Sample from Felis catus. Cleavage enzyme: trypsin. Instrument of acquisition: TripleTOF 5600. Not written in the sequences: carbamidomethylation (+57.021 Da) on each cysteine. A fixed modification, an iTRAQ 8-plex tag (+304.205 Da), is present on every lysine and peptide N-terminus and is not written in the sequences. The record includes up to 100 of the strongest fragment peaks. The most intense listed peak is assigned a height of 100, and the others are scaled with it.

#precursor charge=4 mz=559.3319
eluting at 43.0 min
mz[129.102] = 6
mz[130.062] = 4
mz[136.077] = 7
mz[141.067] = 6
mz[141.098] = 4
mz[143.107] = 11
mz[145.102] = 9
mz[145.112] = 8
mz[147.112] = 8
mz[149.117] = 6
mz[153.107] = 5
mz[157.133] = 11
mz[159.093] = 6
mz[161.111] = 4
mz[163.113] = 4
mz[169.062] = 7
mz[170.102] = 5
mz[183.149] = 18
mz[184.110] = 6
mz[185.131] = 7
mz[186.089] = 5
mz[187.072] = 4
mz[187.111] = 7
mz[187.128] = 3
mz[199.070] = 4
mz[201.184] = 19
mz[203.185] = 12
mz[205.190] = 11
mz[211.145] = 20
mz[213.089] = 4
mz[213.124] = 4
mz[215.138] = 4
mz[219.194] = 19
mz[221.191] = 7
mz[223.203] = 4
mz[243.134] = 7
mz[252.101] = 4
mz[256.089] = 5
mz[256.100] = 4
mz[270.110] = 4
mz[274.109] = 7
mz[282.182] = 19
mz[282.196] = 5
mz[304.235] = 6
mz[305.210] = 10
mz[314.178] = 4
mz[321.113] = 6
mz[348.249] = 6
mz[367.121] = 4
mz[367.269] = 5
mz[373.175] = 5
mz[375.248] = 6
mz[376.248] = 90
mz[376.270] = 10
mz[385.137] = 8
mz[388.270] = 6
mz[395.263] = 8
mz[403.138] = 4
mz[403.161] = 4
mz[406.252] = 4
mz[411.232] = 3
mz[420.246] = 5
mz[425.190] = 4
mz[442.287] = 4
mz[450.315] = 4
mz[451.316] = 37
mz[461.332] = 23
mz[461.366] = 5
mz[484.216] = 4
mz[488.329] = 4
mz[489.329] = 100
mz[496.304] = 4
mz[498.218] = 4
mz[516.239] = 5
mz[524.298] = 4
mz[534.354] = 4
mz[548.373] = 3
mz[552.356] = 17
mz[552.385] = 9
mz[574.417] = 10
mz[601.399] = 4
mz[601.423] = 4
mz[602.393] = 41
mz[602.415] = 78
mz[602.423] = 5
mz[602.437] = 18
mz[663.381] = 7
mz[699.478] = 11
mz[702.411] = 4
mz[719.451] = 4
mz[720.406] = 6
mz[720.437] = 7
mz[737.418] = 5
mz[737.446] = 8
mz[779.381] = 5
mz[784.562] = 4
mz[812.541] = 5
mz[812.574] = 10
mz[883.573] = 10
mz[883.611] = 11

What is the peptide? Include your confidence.
1) ALLPLALEGTDVGQTK (very high)

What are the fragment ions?
282.182 [PLA internal], 305.210 [whole tag], 348.249 [a(1)], 376.248 [b(1)], 395.263 [LPLA internal], 451.316 [y(1)], 461.332 [a(2)], 489.329 [b(2)], 534.354 [y(2)-H2O], 552.356 [y(2)], 574.417 [a(3)], 602.415 [b(3)], 699.478 [b(4)], 720.406 [y(4)-NH3], 737.446 [y(4)], 812.541 [b(5)], 883.573 [b(6)]

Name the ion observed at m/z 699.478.
m/z 699.478 is labelled b(4), which refers to the first 4 residues (ALLP), charge 1+.

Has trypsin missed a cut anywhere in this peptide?
No.

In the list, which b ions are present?
b1, b2, b3, b4, b5 and b6.

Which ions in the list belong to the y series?
y1, y2 and y4.